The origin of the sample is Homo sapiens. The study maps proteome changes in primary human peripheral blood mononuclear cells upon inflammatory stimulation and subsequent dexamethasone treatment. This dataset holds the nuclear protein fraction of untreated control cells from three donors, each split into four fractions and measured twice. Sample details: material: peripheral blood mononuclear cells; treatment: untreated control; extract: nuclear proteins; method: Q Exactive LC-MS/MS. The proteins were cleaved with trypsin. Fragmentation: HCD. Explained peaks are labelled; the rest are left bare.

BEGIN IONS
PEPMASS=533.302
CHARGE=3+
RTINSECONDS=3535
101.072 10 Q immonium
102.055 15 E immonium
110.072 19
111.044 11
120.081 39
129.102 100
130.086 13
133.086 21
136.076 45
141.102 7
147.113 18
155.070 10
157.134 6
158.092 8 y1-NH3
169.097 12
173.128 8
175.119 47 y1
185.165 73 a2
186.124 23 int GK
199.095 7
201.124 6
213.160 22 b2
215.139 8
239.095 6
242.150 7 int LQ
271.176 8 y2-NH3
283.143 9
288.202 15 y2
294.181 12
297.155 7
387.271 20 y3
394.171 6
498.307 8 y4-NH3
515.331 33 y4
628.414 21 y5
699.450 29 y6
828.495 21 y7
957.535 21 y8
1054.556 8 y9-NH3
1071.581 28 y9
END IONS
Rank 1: VLEGKNEEALQVLR, probability 0.99
Mods: none
Matched intensity: 53%
Taxon: Homo sapiens
Observed mass: 1596.884 Da
Residues the ladder does not order: V1-L2, E3-K5